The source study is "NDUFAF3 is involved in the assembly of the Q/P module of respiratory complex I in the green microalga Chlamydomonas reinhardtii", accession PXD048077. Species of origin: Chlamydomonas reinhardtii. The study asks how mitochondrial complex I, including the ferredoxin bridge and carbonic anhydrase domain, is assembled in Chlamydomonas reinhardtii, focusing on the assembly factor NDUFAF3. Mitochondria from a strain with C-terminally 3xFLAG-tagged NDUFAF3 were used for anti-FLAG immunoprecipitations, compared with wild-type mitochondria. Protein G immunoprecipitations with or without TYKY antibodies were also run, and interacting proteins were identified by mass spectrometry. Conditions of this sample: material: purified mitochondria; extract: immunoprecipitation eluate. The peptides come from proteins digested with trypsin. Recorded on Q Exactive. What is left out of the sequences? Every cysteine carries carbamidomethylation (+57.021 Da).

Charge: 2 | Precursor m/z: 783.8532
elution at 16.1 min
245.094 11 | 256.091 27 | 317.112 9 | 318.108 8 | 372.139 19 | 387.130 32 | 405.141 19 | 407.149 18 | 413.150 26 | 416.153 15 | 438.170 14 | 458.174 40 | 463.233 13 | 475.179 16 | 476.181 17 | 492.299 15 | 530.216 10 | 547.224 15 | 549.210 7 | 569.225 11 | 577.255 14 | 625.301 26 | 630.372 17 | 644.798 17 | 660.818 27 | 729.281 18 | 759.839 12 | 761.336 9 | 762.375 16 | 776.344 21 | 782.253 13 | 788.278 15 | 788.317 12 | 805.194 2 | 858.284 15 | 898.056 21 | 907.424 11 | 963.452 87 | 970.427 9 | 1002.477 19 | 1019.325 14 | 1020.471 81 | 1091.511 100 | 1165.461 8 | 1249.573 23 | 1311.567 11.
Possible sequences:
1) DMASAAGGGSDSASGLGR: 90%
Mods: none; Elemental formula: C59H99N21O27S; Calculated monoisotopic mass: 1565.6740 Da; Matched intensity: 55%; Taxon: Chlamydomonas reinhardtii; Observed mass: 1565.692 Da; Residues whose order the peaks leave open: D1-M2, G8-S10, D11-S14, G15-R18
Peak assignments: 762.38 (y8); 963.45 (y11); 1020.47 (y12); 1091.51 (y13); 1249.57 (y15); 625.30 (y15^2); 660.82 (y16^2); 318.11 (b3); 405.14 (b4); 476.18 (b5); 547.22 (b6); 1165.46 (b14); 1002.48 (y12-H2O); 387.13 (b4-H2O); 458.17 (b5-H2O); 317.11 (int GGSD)